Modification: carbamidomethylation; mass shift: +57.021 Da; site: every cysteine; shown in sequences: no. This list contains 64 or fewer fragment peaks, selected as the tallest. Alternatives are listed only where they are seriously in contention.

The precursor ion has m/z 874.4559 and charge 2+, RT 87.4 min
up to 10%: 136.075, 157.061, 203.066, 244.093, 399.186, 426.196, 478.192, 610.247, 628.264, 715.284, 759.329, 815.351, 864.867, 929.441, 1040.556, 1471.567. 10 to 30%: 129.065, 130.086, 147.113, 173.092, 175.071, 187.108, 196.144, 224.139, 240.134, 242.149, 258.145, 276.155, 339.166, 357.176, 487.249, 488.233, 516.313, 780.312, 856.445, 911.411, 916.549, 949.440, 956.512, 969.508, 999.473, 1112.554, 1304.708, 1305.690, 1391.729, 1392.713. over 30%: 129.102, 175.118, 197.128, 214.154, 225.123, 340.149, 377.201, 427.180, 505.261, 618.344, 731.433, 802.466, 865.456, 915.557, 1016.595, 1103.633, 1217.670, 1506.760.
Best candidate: QLDSSNSTIAILQTEK - 0.99
Mods: none | Matched intensity: 74% | Bonds covered: 14 of 15 | Taxon: Mus musculus | Observed mass: 1746.897 Da | Order not shown by the fragments: Q1-L2
Peak annotations: y1-18 = 129.102, y1-17 = 130.086, y1 = 147.113, internal SS-18 = 157.061, internal SS = 175.071, internal DS = 203.066, a2 = 214.154, b2-18 = 224.139, b2-17 = 225.123, b2 = 242.149, y2-18 = 258.145, y2 = 276.155, b3-18 = 339.166, b3-17 = 340.149, b3 = 357.176, y3 = 377.201, b4-18 = 426.196, b4-17 = 427.180, y4-18 = 487.249, y4-17 = 488.233, y4 = 505.261, y5 = 618.344, b6-17 = 628.264, b7-17 = 715.284, y6 = 731.433, y7 = 802.466, b8-18 = 815.351, parent-18(2+) = 865.456, y8 = 915.557, b10-18 = 999.473, y9 = 1016.595, y10 = 1103.633, b11-18 = 1112.554, y11 = 1217.670, y12 = 1304.708, y13 = 1391.729, y14 = 1506.760

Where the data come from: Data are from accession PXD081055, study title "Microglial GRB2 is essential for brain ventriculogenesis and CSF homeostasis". Source species: Mus musculus. Recorded for this sample: material: whole brain; genotype: wild type (Grb2 fl/fl control). The proteins were cleaved with trypsin. Measured on Q Exactive Plus (HCD).